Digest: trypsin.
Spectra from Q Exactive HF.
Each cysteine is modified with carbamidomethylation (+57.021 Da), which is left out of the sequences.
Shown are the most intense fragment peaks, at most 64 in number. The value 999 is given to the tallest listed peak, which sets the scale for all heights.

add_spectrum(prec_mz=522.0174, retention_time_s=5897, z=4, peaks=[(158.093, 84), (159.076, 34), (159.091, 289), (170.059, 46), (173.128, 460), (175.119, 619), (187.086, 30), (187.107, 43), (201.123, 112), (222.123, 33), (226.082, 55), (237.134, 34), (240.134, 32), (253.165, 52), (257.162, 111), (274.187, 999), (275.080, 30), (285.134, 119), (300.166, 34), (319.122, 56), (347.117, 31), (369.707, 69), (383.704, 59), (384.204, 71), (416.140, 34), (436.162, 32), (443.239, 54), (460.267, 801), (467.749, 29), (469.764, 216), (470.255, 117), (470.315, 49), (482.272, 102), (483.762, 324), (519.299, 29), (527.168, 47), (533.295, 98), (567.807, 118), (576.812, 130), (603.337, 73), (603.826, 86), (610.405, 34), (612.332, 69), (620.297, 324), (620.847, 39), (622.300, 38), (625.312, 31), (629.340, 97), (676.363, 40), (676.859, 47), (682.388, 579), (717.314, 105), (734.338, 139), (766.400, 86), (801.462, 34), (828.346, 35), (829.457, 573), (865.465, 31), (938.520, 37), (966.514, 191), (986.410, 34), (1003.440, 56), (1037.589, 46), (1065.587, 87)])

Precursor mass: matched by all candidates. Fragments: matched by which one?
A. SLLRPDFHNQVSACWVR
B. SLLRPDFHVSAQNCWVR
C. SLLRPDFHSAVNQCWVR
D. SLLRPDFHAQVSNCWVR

B, SLLRPDFHVSAQNCWVR. In terms of matched b and y ions, the counts are 10 for A, 15 for B, 11 for C and 12 for D.

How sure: 99%
Explained peaks: 158.093 is y1-NH3, 159.076 is internal SA, 159.091 is immonium W, 173.128 is a2, 175.119 is y1, 187.107 is internal VS, 201.123 is b2, 222.123 is y3-NH3^2, 237.134 is internal HV, 257.162 is y2-NH3, 274.187 is y2, 275.080 is internal NC, 285.134 is internal FH, 319.122 is internal CW-CO, 347.117 is internal CW, 384.204 is internal FHV, 443.239 is y3-NH3, 460.267 is y3, 482.272 is internal LRPD, 483.762 is b8^2, 533.295 is b9^2, 567.807 is b10-H2O^2, 576.812 is b10^2, 612.332 is b11^2, 620.297 is y4, 676.363 is b12^2, 682.388 is b6, 717.314 is y5-NH3, 734.338 is y5, 801.462 is a7, 829.457 is b7, 938.520 is a8, 966.514 is b8, 1003.440 is y8-NH3, 1037.589 is a9, 1065.587 is b9